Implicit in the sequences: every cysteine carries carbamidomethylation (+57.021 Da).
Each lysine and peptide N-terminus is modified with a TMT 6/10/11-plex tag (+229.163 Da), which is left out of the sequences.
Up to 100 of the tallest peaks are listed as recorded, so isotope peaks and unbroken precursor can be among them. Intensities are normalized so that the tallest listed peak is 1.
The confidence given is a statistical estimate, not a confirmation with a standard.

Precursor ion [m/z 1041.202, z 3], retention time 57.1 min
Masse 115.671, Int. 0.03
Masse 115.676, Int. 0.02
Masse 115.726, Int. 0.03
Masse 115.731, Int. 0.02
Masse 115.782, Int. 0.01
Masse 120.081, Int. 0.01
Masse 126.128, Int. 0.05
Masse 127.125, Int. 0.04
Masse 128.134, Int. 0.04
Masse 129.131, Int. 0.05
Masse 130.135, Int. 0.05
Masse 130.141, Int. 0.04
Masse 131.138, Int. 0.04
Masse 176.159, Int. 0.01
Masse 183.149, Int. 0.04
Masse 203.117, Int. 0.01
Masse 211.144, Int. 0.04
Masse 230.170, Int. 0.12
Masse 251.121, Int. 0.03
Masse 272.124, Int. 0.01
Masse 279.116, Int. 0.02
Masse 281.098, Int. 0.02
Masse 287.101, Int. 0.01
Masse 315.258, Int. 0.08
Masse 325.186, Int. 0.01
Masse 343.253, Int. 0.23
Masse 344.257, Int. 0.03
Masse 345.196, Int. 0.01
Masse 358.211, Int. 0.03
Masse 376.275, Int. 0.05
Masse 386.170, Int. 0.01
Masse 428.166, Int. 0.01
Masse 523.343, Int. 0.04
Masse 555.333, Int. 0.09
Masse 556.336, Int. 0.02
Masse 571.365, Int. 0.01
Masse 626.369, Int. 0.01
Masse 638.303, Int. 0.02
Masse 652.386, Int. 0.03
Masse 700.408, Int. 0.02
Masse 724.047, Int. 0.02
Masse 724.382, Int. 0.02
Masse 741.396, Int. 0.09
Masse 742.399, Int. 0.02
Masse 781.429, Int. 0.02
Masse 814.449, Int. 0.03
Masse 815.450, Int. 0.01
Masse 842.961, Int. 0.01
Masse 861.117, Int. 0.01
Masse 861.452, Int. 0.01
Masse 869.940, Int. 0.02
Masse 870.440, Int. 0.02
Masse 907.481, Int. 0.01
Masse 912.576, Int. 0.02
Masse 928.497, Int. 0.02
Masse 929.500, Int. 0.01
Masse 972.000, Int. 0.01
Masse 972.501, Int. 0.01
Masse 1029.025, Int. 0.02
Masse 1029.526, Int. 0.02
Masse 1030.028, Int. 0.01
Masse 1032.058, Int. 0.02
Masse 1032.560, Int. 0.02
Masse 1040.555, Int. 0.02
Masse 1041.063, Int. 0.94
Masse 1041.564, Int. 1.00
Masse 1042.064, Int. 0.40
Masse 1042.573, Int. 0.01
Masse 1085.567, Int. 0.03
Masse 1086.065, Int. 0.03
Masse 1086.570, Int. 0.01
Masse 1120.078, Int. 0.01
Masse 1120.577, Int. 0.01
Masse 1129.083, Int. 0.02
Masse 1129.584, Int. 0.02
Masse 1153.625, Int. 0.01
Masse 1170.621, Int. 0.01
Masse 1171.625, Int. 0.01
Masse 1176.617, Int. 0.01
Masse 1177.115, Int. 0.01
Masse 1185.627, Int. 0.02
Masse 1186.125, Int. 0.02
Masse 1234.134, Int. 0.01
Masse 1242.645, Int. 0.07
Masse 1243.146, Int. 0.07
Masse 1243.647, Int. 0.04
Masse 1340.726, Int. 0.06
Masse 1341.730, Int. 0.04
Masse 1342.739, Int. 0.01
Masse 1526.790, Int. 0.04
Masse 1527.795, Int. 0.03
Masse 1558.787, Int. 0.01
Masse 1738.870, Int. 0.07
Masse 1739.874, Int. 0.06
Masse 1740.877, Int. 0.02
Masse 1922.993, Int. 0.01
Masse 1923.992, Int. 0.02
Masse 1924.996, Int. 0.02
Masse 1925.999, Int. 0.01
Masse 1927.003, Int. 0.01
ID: DILENPETGEKEENISLNPIFMM [very strong]
Modified residues: only the fixed ones
Molecular formula: C131[13C]8H223N29[15N]2O45S2
Share of listed intensity explained: 20%
Bond coverage: 14 of 22
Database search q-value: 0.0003
From protein: DNA-directed RNA polymerase subunit beta' (rpoC, A0A6P1ZI03)
Neutral mass: 3120.584 Da
Cleavage: one end was not made by the enzyme
Order not fixed by the main ion series: P6-K11, P19-I20
Ion assignments:
230.17  cleaved tag
1243.15  b18++ 13C
1242.65  b18++
129.13  reporter ion
130.14  reporter ion
126.13  reporter ion
127.13  reporter ion
131.14  reporter ion
1243.65  b18++ 13C2
130.14  reporter ion
128.13  reporter ion
814.45  b5
1085.57  b15++
1086.07  b15++ 13C
1029.03  b14++
1029.53  b14++ 13C
638.30  y5
1129.08  b16++
281.10  y2
700.41  b4
1185.63  b17++
1186.13  b17++ 13C
1129.58  b16++ 13C
842.96  b11++
1086.57  b15++ 13C2
1177.12  b17-H2O++ 13C
1120.08  b16-H2O++
972.00  b13++
1120.58  b16-H2O++ 13C
120.08  immonium F
907.48  b12++
428.17  y3
972.50  b13++ 13C
1176.62  b17-H2O++
1030.03  b14++ 13C2
571.37  b3
815.45  b5 13C
345.20  b1

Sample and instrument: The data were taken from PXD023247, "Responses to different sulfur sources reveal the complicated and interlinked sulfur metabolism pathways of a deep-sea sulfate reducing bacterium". The sample material stems from Oceanidesulfovibrio marinus. The protease here was trypsin. Mass spectrometer Q Exactive Plus, fragmentation HCD.